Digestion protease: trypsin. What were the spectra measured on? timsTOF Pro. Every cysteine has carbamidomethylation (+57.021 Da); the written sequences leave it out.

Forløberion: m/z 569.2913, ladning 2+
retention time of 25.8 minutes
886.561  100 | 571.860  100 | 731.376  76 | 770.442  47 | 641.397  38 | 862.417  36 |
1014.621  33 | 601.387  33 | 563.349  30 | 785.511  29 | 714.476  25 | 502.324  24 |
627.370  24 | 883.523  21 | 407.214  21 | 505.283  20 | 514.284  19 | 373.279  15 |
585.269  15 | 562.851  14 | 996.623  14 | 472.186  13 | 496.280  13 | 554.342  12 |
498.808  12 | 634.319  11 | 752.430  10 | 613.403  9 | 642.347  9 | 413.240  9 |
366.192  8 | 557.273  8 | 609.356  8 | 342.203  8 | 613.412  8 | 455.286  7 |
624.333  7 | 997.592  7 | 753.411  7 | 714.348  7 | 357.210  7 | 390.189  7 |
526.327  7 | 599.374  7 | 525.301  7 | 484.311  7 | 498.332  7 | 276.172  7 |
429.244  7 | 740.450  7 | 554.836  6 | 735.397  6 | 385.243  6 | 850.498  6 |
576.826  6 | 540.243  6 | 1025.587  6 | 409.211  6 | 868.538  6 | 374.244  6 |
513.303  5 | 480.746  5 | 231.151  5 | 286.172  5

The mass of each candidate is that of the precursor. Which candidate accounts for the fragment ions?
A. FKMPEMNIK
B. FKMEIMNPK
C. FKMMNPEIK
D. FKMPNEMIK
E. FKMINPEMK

A
b and y ions with a match: 8 for A, 5 for B, 5 for C, 6 for D and 5 for E.

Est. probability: 99%
Assignments:
374.244,y3+
505.283,y4+
634.319,y5+
731.376,y6+
366.192,y6++
862.417,y7+
276.172,b2+
407.214,b3+
357.210,y3-NH3+
714.348,y6-NH3+
390.189,b3-NH3+